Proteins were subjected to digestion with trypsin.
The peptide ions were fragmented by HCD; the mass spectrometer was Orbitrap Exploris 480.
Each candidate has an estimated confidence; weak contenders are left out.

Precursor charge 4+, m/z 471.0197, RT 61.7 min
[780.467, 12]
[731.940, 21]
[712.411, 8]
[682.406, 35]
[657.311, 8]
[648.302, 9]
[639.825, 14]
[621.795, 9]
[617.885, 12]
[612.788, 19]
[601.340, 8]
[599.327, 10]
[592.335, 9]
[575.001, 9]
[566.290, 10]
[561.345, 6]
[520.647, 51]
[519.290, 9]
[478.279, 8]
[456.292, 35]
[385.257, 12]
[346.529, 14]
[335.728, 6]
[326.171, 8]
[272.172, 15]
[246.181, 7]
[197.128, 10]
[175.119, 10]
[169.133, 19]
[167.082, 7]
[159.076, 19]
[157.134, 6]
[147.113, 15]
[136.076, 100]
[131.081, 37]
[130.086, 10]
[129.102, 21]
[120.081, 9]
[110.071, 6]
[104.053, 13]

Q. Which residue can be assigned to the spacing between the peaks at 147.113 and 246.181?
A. The gap is 99.068, which matches valine (V), residue mass 99.068.

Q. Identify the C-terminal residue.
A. K, that is, lysine.

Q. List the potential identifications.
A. SAYPVELGTRHPLTIVK
Est. probability: 0.99

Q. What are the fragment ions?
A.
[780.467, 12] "y14++"
[731.940, 21] "y13++"
[712.411, 8] "unassigned"
[682.406, 35] "y12++"
[657.311, 8] "unassigned"
[648.302, 9] "unassigned"
[639.825, 14] "unassigned"
[621.795, 9] "unassigned"
[617.885, 12] "y11++"
[612.788, 19] "unassigned"
[601.340, 8] "unassigned"
[599.327, 10] "unassigned"
[592.335, 9] "unassigned"
[575.001, 9] "y15+++"
[566.290, 10] "unassigned"
[561.345, 6] "y10++"
[520.647, 51] "y14+++"
[519.290, 9] "unassigned"
[478.279, 8] "unassigned"
[456.292, 35] "unassigned"
[385.257, 12] "unassigned"
[346.529, 14] "unassigned"
[335.728, 6] "y6++"
[326.171, 8] "internal-PVE"
[272.172, 15] "unassigned"
[246.181, 7] "y2"
[197.128, 10] "internal-PV"
[175.119, 10] "unassigned"
[169.133, 19] "internal-PV-CO"
[167.082, 7] "unassigned"
[159.076, 19] "b2"
[157.134, 6] "unassigned"
[147.113, 15] "y1"
[136.076, 100] "imm(Y)"
[131.081, 37] "a2"
[130.086, 10] "y1-NH3"
[129.102, 21] "y1-H2O"
[120.081, 9] "unassigned"
[110.071, 6] "imm(H)"
[104.053, 13] "unassigned"

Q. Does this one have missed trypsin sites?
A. The sequence shows 1: after R10.

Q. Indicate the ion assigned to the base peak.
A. The signal at m/z 136.076 is annotated imm(Y): the immonium ion of tyrosine.

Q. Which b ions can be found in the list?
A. b2.

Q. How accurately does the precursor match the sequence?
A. The calculated m/z is 471.0203, so the error is -1.2 ppm.